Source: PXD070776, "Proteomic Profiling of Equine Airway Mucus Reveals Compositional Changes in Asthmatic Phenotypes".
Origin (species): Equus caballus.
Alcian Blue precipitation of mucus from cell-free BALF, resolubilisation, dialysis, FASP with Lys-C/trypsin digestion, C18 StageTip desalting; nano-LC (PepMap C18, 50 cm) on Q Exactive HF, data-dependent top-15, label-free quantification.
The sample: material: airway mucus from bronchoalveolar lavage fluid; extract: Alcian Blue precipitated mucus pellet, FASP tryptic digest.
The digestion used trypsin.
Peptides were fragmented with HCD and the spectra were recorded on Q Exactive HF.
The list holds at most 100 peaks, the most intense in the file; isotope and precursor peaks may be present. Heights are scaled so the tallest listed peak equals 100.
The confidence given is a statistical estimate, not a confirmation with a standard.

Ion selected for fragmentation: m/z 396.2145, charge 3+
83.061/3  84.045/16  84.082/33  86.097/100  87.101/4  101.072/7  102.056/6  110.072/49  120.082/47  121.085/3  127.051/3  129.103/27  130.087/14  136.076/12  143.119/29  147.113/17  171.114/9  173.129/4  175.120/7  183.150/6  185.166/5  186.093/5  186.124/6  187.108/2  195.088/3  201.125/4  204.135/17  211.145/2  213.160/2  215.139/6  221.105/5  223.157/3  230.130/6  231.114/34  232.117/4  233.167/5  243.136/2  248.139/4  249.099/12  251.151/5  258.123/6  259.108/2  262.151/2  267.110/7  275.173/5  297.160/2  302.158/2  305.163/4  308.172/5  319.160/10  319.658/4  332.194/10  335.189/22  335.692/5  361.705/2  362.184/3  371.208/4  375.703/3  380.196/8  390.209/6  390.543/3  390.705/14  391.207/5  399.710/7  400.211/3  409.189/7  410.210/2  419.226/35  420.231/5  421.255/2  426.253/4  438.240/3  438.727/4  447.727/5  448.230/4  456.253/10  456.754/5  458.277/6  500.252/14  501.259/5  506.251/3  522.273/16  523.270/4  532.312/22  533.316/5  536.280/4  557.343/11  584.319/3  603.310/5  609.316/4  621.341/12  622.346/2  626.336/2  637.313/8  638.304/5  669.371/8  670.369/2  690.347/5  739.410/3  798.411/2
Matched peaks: y1 at 147.113; y2 at 204.135; y3 at 275.173; y4 at 332.194; y5 at 419.226; y6 at 532.312; y7 at 669.371; y7(2+) at 335.189; y8 at 798.411; y8(2+) at 399.710; y9(2+) at 456.253; y1-H2O at 129.103; y1-NH3 at 130.087; y2-H2O at 186.124; y2-NH3 at 187.108; y8-H2O(2+) at 390.705; b2-H2O at 258.123; b2-NH3 at 259.108; b3-H2O at 371.208; b4-H2O at 500.252; b5-H2O at 637.313; b5-H2O(2+) at 319.160; b6-H2O(2+) at 375.703; b8-H2O(2+) at 447.727; a1 at 101.072; a2 at 248.139; prec-H2O(3+) at 390.209; internal LS-CO at 173.129; internal LS at 201.125; internal LE-CO at 215.139; internal HL-CO at 223.157; internal LE at 243.136; internal EH-H2O at 249.099; internal HL at 251.151; internal EH at 267.110; internal LEH-H2O at 362.184; internal LEH at 380.196; E-H2O immonium at 84.045; K-NH3 immonium at 84.082; L/I immonium at 86.097; E immonium at 102.056; H immonium at 110.072; F immonium at 120.082; L/I immonium+i at 87.101; F immonium+i at 121.085; y7(2+)+i at 335.692; prec-H2O(3+)+i at 390.543; y8-H2O(2+)+i at 391.207; y8(2+)+i at 400.211; y5+i at 420.231; b8-H2O(2+)+i at 448.230; y9(2+)+i at 456.754; b4-H2O+i at 501.259; y6+i at 533.316; y7+i at 670.369
Possible identities:
  QFLEHLSGAGK, probability 0.99
PTMs: none
Elemental formula: C53H83N15O16
Error: +6.3 ppm
Share of listed intensity explained: 70%
Bond coverage: 9 of 10